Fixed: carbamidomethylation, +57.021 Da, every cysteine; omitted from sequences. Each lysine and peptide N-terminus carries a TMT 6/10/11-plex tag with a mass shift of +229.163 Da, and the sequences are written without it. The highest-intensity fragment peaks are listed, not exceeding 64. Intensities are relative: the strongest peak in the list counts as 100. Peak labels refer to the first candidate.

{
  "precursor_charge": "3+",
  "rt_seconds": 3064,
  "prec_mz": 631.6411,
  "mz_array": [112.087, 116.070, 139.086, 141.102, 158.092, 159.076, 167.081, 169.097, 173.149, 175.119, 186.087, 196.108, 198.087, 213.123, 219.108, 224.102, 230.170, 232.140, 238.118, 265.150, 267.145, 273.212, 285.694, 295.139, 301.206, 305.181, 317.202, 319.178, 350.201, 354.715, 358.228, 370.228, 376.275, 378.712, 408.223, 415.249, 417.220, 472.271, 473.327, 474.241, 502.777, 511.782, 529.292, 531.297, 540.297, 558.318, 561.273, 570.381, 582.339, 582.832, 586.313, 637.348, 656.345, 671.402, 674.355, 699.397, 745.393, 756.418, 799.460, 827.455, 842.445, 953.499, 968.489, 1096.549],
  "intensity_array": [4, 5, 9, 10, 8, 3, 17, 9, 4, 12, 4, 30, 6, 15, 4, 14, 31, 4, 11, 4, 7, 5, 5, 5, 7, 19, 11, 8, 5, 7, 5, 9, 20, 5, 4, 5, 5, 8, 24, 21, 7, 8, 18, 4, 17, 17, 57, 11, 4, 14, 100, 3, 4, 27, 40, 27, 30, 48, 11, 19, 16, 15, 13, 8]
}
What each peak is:
175.119  y1
232.140  y2
417.220  y4
474.241  y5
561.273  y6
674.355  y7
745.393  y8
842.445  y9
301.206  b1
358.228  b2
415.249  b3
472.271  b4
529.292  b5
586.313  b6
699.397  b7
756.418  b8
827.455  b9
158.092  y1-NH3
656.345  y7-H2O
968.489  y11-H3PO4
1096.549  y13-H3PO4
953.499  b11-H3PO4
273.212  a1
558.318  a6
671.402  a7
799.460  a9
141.102  PA-CO internal
169.097  PA internal
186.087  GQ internal
112.087  imm(R-NH3)
230.170  tag ion
Rank 1: AGGGGGLGAGS[Phospho]PALSGGQGR, 99%
Modified residues: phosphorylation on S11; Molecular formula: C71[13C]4H127N25[15N]O29P; Calculated monoisotopic mass: 1891.9104 Da; Precursor error: -4.7 ppm; Share of listed intensity explained: 65%; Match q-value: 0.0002; Taxon: Homo sapiens; Neutral mass: 1891.901 Da; Residues the ladder does not order: G10-S11, G17-Q18

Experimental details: This one is from Homo sapiens. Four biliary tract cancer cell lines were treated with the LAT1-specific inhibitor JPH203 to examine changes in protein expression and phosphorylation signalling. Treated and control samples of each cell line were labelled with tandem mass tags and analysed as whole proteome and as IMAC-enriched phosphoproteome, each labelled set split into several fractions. Experimental condition: strain: HuCCT1; material: biliary tract cancer cells; extract: IMAC phosphopeptide enrichment. The protease here was trypsin. Spectra were acquired on Q Exactive.